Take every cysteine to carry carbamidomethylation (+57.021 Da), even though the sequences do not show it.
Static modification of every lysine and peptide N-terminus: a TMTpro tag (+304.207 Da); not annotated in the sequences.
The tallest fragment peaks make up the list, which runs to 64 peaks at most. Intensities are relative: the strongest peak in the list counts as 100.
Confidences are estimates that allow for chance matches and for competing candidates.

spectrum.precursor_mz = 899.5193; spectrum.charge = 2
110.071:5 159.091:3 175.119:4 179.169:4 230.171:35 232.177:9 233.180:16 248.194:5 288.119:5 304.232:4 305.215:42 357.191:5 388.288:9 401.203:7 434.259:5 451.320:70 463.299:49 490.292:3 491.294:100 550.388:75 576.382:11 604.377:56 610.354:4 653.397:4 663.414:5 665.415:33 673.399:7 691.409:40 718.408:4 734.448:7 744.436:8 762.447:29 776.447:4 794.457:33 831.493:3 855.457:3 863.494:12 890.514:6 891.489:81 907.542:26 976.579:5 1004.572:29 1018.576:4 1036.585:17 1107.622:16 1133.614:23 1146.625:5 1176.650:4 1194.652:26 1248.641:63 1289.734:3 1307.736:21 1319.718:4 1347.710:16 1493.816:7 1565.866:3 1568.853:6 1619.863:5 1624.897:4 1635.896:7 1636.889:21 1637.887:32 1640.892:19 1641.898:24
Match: WLSAEIEDVK
ID confidence: 99%
Also possible: -
Modified residues: only the fixed ones | Elemental formula: C70[13C]14H134N14[15N]4O24 | Calculated mass: 1797.0169 Da | Error: +3.9 ppm | Share of listed intensity explained: 79% | Bond coverage: 9 of 9 | Protein match: NADH dehydrogenase [ubiquinone] 1 alpha subcomplex subunit 9, mitochondrial (NDUFA9, Q16795) | Order not fixed by the main ion series: none
Peak annotations:
451.320	y1
550.388	y2
665.415	y3
794.457	y4
907.542	y5
1036.585	y6
1107.622	y7
1194.652	y8
1307.736	y9
491.294	b1
604.377	b2
691.409	b3
762.447	b4
891.489	b5
1004.572	b6
1133.614	b7
1248.641	b8
1347.710	b9
776.447	y4-18
1018.576	y6-18
1176.650	y8-18
1289.734	y9-18
673.399	b3-18
744.436	b4-18
463.299	a1
576.382	a2
663.414	a3
734.448	a4
863.494	a5
976.579	a6
1319.718	a9
890.514	parent-18^2
288.119	SAE internal
401.203	LSAE internal
159.091	immonium W
305.215	cleaved tag

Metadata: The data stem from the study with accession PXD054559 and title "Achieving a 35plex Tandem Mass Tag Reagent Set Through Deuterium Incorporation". Organism: Homo sapiens. Recorded for this sample: material: cells. Digestion protease: trypsin. The experiment used HCD for fragmentation.